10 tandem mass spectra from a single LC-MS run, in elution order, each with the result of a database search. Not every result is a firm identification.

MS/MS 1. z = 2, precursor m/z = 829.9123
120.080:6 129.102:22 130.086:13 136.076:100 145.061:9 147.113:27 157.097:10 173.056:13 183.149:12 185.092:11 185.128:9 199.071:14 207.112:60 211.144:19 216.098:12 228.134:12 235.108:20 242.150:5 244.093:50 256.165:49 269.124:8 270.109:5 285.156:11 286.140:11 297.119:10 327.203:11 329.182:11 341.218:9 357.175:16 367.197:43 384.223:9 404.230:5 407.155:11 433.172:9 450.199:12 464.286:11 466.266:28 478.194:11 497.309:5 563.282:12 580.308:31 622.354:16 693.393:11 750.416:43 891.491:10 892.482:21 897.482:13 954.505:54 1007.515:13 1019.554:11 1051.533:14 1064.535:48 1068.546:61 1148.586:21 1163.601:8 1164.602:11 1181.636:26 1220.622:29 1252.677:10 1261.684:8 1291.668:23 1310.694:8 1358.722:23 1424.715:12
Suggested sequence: YAN[Deamidated]GALNGFGLNVGYK
ID confidence: high, 95%
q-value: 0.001
Peak annotations:
- 147.113: y1
- 367.197: y3
- 466.266: y4
- 580.308: y5
- 693.393: y6
- 750.416: y7
- 897.482: y8
- 954.505: y9
- 1068.546: y10
- 1181.636: y11
- 1252.677: y12
- 1424.715: y14
- 235.108: b2
- 407.155: b4
- 478.194: b5
- 129.102: y1-H2O
- 130.086: y1-NH3
- 563.282: y5-NH3
- 1164.602: y11-NH3
- 207.112: a2
- 450.199: a5
- 145.061: internal N[Deamidated]G-CO
- 157.097: internal VG
- 173.056: internal N[Deamidated]G
- 185.128: internal AL
- 228.134: internal LN
- 242.150: internal GAL
- 244.093: internal AN[Deamidated]G
- 285.156: internal LNG
- 327.203: internal LNV
- 357.175: internal N[Deamidated]GAL
- 384.223: internal GLNV
- 120.080: imm. F
- 136.076: imm. Y

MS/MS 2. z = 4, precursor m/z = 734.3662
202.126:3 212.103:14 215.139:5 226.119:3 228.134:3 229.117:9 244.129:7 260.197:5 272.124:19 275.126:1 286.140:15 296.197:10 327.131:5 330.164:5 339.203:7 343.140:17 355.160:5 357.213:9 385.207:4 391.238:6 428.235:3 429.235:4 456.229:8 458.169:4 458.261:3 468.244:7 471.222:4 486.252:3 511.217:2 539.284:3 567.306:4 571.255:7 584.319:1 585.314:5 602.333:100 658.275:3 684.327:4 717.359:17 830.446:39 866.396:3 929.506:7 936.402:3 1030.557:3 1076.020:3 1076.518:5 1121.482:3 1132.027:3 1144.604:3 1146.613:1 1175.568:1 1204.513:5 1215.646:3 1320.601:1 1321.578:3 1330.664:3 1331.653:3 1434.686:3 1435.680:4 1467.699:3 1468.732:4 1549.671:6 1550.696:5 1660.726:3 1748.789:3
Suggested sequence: VTIDGVAQN[Deamidated]GNIFHHDANTVIDPNMIK
ID confidence: moderate, 80%
Other possibilities: VTIDGVAQNGN[Deamidated]IFHHDANTVIDPNMIK (very low, 15%)
Peak annotations, assuming the first:
- 260.197: y2
- 391.238: y3
- 602.333: y5
- 717.359: y6
- 830.446: y7
- 929.506: y8
- 1030.557: y9
- 1144.604: y10
- 1215.646: y11
- 1076.020: y19 2+
- 1175.568: y21 2+
- 684.327: y25 4+
- 429.235: b4
- 486.252: b5
- 1330.664: b13
- 296.197: b3-H2O
- 468.244: b5-H2O
- 567.306: b6-H2O
- 458.261: a5
- 212.103: internal PN
- 215.139: internal TI
- 228.134: internal NI
- 229.117: internal ID
- 272.124: internal DGV
- 275.126: internal HH
- 286.140: internal IDG
- 327.131: internal DPN
- 330.164: internal TID
- 343.140: internal PNM
- 385.207: internal IDGV
- 456.229: internal PNMI
- 458.169: internal DPNM
- 1076.518: y19 2+ isotope
- 1331.653: b13 isotope

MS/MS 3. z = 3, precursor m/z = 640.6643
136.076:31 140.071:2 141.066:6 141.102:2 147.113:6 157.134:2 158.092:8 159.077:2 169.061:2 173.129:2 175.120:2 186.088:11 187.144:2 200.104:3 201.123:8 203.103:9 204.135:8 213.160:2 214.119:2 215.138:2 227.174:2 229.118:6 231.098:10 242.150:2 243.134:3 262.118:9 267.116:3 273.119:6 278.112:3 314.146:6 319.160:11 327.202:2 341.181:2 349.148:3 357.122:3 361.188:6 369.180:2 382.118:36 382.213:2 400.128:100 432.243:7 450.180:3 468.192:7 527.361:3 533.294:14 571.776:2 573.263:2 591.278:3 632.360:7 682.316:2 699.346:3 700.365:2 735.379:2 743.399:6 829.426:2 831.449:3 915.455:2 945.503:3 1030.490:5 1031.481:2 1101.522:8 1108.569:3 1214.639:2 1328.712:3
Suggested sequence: ANQLSNALYNAQVTLD[Carbamidomethyl]K
ID confidence: low, 60%
Other possibilities: ANQLSNALYNAQVTLDK[Carbamidomethyl] (very low, 15%)
Peak annotations, assuming the first:
- 147.113: y1
- 319.160: y2
- 432.243: y3
- 533.294: y4
- 632.360: y5
- 831.449: y7
- 945.503: y8
- 1108.569: y9
- 186.088: b2
- 314.146: b3
- 699.346: b7
- 743.399: y6-NH3
- 169.061: b2-NH3
- 682.316: b7-NH3
- 158.092: a2
- 273.119: internal SNA
- 349.148: internal YNA
- 136.076: imm. Y

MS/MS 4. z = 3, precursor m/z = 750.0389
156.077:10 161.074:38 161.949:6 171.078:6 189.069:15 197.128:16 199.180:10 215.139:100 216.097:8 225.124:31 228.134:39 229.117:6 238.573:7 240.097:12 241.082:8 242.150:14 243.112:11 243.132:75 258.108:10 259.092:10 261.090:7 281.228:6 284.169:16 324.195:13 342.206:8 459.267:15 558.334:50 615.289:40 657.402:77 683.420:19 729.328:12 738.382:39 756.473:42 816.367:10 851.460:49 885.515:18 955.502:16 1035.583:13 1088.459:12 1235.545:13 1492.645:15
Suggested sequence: [Carbamidomethyl]-MEEINREEFQEVVVNIGR
ID confidence: very low, 25%
Other possibilities: MEE[Carbamidomethyl]INREEFQEVVVNIGR (very low, 15%); MEEINRE[Carbamidomethyl]EFQEVVVNIGR (very low, 15%); MEEINREE[Carbamidomethyl]FQEVVVNIGR (very low, 15%)
Peak annotations, assuming the first:
- 459.267: y4
- 558.334: y5
- 657.402: y6
- 756.473: y7
- 885.515: y8
- 189.069: b1
- 1088.459: b8
- 1235.545: b9
- 1492.645: b11
- 161.074: a1

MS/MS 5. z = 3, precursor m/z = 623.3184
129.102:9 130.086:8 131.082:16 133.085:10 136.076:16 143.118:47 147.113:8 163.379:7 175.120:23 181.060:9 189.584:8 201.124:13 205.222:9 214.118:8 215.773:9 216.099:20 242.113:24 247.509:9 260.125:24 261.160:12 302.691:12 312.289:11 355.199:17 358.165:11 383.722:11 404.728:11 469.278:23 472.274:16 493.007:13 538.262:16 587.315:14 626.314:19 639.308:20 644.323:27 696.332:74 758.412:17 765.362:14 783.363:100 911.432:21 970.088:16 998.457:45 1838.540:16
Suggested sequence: [Carbamidomethyl]-TTLVDGLLSQSGTFSER
ID confidence: moderate, 75%
Peak annotations:
- 175.120: y1
- 538.262: y4
- 639.308: y5
- 696.332: y6
- 783.363: y7
- 911.432: y8
- 998.457: y9
- 260.125: b2
- 472.274: b4
- 587.315: b5
- 644.323: b6
- 765.362: y7-H2O
- 242.113: b2-H2O
- 355.199: b3-H2O
- 626.314: b6-H2O
- 131.082: a1
- 201.124: internal LS
- 216.099: internal SQ

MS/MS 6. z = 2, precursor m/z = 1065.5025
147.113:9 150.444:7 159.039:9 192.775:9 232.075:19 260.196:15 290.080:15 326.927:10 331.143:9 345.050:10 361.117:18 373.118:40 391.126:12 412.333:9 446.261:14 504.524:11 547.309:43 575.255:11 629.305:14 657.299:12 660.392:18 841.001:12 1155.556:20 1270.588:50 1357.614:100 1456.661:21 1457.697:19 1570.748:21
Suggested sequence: VAC[Carbamidomethyl]ETLVSN[Deamidated]GFC[Carbamidomethyl]MITGELK
ID confidence: very high, 98%
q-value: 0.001
Protein's organism: Helicobacter pylori
Peak annotations:
- 147.113: y1
- 260.196: y2
- 446.261: y4
- 547.309: y5
- 660.392: y6
- 1155.556: y10
- 1270.588: y11
- 1357.614: y12
- 331.143: b3
- 232.075: internal AC[Carbamidomethyl]
- 290.080: internal C[Carbamidomethyl]E
- 361.117: internal AC[Carbamidomethyl]E
- 373.118: internal C[Carbamidomethyl]ET-H2O
- 391.126: internal C[Carbamidomethyl]ET

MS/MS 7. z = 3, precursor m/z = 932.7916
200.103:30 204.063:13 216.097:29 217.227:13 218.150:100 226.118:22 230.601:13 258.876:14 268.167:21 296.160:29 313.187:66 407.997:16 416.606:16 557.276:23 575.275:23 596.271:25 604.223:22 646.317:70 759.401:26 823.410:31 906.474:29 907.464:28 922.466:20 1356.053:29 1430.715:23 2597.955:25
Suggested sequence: QALSQEEIQNKVDFMEFLAQNN[Deamidated]AK
ID confidence: moderate, 80%
Other possibilities: QALSQEEIQNKVDFMEFLAQN[Deamidated]NAK (very low, 5%)
Protein's organism: Helicobacter pylori
Peak annotations, assuming the first:
- 218.150: y2
- 575.275: y5
- 646.317: y6
- 759.401: y7
- 906.474: y8
- 200.103: b2
- 313.187: b3
- 296.160: b3-NH3
- 216.097: internal SQ
- 907.464: y8 isotope

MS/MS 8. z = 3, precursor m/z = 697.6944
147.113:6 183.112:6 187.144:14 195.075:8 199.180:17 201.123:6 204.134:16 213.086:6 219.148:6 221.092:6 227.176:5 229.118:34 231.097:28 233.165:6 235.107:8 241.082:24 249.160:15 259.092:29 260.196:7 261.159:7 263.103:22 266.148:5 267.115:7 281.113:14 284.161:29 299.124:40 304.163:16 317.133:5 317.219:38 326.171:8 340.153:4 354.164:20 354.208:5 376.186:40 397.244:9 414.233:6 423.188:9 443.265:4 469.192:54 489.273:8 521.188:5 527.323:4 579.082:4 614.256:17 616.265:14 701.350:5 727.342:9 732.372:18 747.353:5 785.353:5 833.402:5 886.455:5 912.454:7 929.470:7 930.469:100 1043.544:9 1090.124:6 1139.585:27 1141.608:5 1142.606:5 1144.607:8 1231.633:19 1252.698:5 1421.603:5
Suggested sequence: EELDFIISTIPTH[Carbamidomethyl]YDLK
ID confidence: very low, 35%
Other possibilities: EELDFIISTIPTHYDLK[Carbamidomethyl] (very low, 30%); EELDFIISTIPTHYD[Carbamidomethyl]LK (very low, 10%)
Peak annotations, assuming the first:
- 147.113: y1
- 260.196: y2
- 732.372: y5
- 833.402: y6
- 930.469: y7
- 1043.544: y8
- 1144.607: y9
- 1231.633: y10
- 259.092: b2
- 747.353: b6
- 912.454: y7-H2O
- 241.082: b2-H2O
- 354.164: b3-H2O
- 469.192: b4-H2O
- 616.265: b5-H2O
- 929.470: b8-H2O
- 231.097: a2
- 183.112: internal IS-H2O
- 199.180: internal II-CO
- 201.123: internal IS
- 227.176: internal II
- 229.118: internal LD
- 233.165: internal FI-CO
- 235.107: internal DF-CO
- 261.159: internal FI
- 263.103: internal DF
- 376.186: internal LDF
- 489.273: internal LDFI

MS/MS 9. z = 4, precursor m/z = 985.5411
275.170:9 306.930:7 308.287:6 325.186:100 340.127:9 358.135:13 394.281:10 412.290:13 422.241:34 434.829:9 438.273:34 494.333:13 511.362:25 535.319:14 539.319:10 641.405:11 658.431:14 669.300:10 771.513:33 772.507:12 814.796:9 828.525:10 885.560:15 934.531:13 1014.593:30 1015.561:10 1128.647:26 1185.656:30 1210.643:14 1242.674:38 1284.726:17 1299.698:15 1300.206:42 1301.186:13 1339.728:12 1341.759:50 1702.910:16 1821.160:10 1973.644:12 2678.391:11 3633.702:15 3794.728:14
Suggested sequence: [Carbamidomethyl]-KLIVFLNENNVPVQLTSISAPEHKFEGLTQIFQK
ID confidence: very low, 35%
Peak annotations:
- 275.170: y2
- 422.241: y3
- 535.319: y4
- 934.531: y8
- 1210.643: y10
- 1299.698: y23 2+
- 412.290: b3
- 511.362: b4
- 658.431: b5
- 771.513: b6
- 885.560: b7
- 1014.593: b8
- 1128.647: b9
- 1242.674: b10
- 1341.759: b11
- 1301.186: b23 2+
- 1702.910: b30 2+
- 394.281: b3-H2O
- 494.333: b4-NH3
- 641.405: b5-NH3
- 325.186: internal PVQ
- 340.127: internal NEN-H2O
- 358.135: internal NEN
- 438.273: internal PVQL
- 539.319: internal PVQLT
- 772.507: b6 isotope
- 1300.206: y23 2+ isotope

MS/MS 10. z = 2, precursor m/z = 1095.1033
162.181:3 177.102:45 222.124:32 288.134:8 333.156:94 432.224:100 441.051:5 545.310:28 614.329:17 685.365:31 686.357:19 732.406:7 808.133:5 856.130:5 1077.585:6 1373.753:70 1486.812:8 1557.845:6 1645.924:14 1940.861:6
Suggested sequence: [Carbamidomethyl]-FQVISALPSLTGSVC[Carbamidomethyl]LLQAK
ID confidence: very low, 35%
Peak annotations:
- 732.406: y6
- 1373.753: y13
- 1486.812: y14
- 1557.845: y15
- 333.156: b2
- 432.224: b3
- 545.310: b4
- 614.329: b5-H2O
- 685.365: b6-H2O
- 686.357: b6-NH3
- 177.102: a1

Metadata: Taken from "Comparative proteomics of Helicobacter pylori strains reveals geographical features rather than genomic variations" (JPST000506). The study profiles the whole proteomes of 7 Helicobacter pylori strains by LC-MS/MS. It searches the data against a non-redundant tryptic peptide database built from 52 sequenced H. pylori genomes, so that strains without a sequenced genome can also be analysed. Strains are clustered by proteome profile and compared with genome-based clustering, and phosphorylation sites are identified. Experimental condition: organism: Helicobacter pylori. The protein sample was treated with trypsin for digestion.